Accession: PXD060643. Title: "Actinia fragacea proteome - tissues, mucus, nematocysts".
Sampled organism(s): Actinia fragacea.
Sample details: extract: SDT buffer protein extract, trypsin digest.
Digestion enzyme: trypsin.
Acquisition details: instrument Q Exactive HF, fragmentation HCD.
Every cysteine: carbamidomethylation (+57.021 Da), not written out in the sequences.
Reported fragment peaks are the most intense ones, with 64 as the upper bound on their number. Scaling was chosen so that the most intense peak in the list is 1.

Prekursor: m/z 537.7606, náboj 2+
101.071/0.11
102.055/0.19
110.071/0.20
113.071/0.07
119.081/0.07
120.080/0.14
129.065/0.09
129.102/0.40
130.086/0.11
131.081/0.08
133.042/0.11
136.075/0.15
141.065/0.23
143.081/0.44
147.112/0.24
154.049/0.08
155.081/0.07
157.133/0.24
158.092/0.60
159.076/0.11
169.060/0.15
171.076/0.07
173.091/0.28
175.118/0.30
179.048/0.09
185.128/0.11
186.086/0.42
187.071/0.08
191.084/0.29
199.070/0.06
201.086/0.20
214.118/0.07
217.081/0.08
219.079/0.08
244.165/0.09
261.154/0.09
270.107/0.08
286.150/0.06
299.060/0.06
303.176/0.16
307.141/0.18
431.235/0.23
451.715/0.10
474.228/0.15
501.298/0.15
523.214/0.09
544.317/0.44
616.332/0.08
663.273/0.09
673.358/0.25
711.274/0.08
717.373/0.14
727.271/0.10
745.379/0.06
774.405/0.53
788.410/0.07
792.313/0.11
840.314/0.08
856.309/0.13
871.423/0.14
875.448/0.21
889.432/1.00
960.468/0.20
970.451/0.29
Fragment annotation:
y1: 175.118
y2: 303.176
y3: 431.235
y4: 544.317
y5: 673.358
y6: 774.405
y7: 889.432
y8: 960.468
b2: 186.086
y2-NH3: 286.150
y7-H2O: 871.423
b2-NH3: 169.060
a2: 158.092
immonium Q: 101.071
immonium E: 102.055
Top hit: NADTEIQQR
Certainty: 99%
Close rivals: none found
Modified residues: none
Molecular formula: C42H71N15O18
Mass error: -3.3 ppm
Matched intensity: 42%
Backbone bonds with an ion: 8 of 8
Source protein: AP-2 complex subunit alpha (LOC116302853, A0A6P8IMR0)
Residues: 570-578
Neutral mass: 1073.507 Da